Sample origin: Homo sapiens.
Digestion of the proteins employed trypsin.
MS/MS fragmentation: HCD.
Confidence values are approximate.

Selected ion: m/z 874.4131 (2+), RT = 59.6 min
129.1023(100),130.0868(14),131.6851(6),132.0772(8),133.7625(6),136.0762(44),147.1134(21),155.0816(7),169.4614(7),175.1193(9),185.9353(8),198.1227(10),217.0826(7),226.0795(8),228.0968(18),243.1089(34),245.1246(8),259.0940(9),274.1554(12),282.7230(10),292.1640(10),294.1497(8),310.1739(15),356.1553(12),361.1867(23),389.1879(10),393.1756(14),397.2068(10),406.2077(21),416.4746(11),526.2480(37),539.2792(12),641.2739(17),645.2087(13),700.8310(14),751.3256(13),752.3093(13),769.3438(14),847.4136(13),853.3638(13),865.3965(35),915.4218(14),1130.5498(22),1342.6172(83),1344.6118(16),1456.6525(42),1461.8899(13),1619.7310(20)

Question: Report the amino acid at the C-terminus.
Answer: Lysine (K)

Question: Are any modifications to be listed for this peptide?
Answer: No reportable modification.

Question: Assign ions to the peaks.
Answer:
147.1134 y1
310.1739 y2
397.2068 y3
526.2480 y4
641.2739 y5
769.3438 y6
1130.5498 y9
1342.6172 y11
1456.6525 y12
1619.7310 y13
292.1640 b2
406.2077 b3
129.1023 y1-H2O
130.0868 y1-NH3
751.3256 y6-H2O
752.3093 y6-NH3
274.1554 b2-H2O
389.1879 b3-NH3
865.3965 precursor-H2O^2
217.0826 int(DT)
136.0762 immonium Y

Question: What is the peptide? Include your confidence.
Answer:
1) KYNPDTLFQDESYK [99%]

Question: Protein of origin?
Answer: Chromodomain-helicase-DNA-binding protein 8 (CHD8, Q9HCK8), residues 1554 to 1567.